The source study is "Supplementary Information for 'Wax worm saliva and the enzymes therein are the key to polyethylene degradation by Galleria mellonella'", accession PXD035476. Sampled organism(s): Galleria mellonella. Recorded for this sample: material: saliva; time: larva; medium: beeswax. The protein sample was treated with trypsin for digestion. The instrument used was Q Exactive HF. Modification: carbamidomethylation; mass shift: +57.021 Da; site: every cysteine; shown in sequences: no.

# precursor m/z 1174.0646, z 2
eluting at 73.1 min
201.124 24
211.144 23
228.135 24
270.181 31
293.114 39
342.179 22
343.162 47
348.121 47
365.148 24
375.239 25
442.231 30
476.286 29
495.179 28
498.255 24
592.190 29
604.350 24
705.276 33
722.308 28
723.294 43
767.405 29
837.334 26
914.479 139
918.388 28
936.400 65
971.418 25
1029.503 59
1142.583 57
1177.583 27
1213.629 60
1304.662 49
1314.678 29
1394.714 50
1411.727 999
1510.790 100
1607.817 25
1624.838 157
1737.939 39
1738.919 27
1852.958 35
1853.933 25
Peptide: N[Deamidated]SYEN[Deamidated]LNVPTALDFYQTSLR (0.90)
PTMs: deamidation on N1 and deamidation on N5 | Theoretical neutral mass: 2346.1016 Da | Mass error: +5.6 ppm | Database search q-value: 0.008 | Source protein: Arylphorin-like (LOC113516215, A0ABM3N0F0) | Protein's organism: Galleria mellonella | Observed mass: 2346.115 Da | Residues the ladder does not order: N1-E4, S18-R20
What each peak is:
mz,ion
201.124,int. SL
228.135,int. LN
293.114,int. YE
343.162,int. N[Deamidated]LN
348.121,b3-H2O
375.239,y3
442.231,int. N[Deamidated]LNV
476.286,y4
495.179,b4
592.190,b5-H2O
604.350,y5
705.276,b6-H2O
723.294,b6
767.405,y6
837.334,b7
914.479,y7
918.388,b8-H2O
936.400,b8
1029.503,y8
1142.583,y9
1213.629,y10
1314.678,y11
1394.714,y12-NH3
1411.727,y12
1510.790,y13
1607.817,y14-NH3
1624.838,y14
1737.939,y15
1852.958,y16